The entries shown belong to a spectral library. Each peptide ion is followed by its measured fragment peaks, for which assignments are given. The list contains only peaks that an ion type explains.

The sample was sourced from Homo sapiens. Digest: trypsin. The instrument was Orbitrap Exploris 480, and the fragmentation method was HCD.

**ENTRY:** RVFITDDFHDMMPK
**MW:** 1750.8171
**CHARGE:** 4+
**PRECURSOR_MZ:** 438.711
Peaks
	110.071		165 = immonium H
	120.080		413 = b2-NH3++
	129.102		121 = y1-H2O
	130.086		39 = y1-NH3
	147.112		107 = y1
	189.087		36 = internal TD-CO
	217.082		46 = internal TD
	226.154		100 = y2-H2O
	228.181		89 = a2
	244.165		477 = y2
	253.093		34 = internal HD
	256.176		220 = b2
	332.108		80 = internal TDD
	375.251		269 = a3
	379.667		78 = y6++
	403.244		999 = b3
	415.209		39 = b7-H2O++
	434.207		125 = p-H2O++++
	434.458		113 = p-NH3++++
	453.204		143 = y7++
	488.334		178 = a4
	506.246		52 = y4
	510.714		122 = y8++
	516.328		250 = b4
	568.228		233 = y9++
	609.747		35 = y10-H2O++
	614.789		110 = b10-H2O++
	618.752		276 = y10++
	621.273		172 = y5
	758.330		138 = y6
	905.400		42 = y7
	1020.425		44 = y8
Match confidence: 0.99

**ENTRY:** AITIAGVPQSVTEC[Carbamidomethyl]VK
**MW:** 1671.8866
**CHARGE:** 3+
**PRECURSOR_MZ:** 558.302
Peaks
	129.102		179 = y1-H2O
	133.044		110 = immonium C(cam)
	147.112		108 = y1
	157.133		999 = a2
	173.128		189 = internal VT-CO
	185.128		466 = b2
	187.107		260 = internal SV
	187.143		344 = internal IT-CO
	201.123		109 = internal VT
	215.139		200 = internal IT
	226.118		310 = internal PQ
	228.134		112 = internal AGV
	242.147		116 = internal IAG
	268.166		159 = b3-H2O
	286.175		240 = b3
	295.141		85 = internal PQS-H2O
	313.152		96 = internal PQS
	325.188		143 = internal VPQ
	343.196		191 = internal TIAG
	381.250		87 = b4-H2O
	406.210		134 = y3
	515.256		257 = y9-H2O++
	515.746		392 = y9-NH3++
	524.259		818 = y9++
	535.251		101 = y4
	608.376		254 = b7-H2O
	636.300		453 = y5
	735.369		214 = y6
	822.400		722 = y7
	933.437		137 = y8-NH3
	950.454		184 = y8
	1029.496		106 = y9-H2O
	1047.513		847 = y9
Match confidence: 0.99